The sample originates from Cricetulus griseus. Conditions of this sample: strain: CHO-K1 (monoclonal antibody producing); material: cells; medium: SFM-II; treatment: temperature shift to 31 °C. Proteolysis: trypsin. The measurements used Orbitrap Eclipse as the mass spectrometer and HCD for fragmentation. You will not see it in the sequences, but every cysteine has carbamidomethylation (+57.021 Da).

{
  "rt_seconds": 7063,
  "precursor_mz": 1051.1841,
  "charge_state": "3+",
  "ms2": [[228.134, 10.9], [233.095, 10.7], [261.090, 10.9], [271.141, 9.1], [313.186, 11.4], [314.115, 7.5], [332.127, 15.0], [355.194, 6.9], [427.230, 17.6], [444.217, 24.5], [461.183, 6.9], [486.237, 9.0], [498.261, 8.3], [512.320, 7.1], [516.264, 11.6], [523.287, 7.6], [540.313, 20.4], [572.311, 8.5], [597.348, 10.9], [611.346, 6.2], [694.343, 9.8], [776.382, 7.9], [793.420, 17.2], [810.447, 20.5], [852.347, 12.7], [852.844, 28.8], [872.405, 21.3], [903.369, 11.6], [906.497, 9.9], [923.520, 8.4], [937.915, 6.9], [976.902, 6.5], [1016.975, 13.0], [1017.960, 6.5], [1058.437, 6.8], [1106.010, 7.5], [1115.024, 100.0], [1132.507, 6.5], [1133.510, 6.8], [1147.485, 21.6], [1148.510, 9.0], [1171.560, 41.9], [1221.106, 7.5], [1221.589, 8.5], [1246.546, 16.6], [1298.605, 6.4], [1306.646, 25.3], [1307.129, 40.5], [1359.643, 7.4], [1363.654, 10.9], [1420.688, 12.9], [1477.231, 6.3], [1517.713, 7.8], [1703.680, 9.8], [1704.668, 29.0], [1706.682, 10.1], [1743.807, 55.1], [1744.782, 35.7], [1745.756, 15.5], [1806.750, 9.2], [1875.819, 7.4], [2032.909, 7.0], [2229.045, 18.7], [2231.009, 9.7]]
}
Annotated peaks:
m/z 228.134: b2
m/z 906.497: y7-NH3
m/z 923.520: y7
m/z 937.915: b16(2+)
m/z 1106.010: b19-H2O(2+)
m/z 1115.024: b19(2+)
m/z 1745.756: b15
m/z 2229.045: b19
Top candidate: VQHDLNSGVFNYQENEIIQQIVRHDR
P(correct): 60%
Observed mass: 3150.530 Da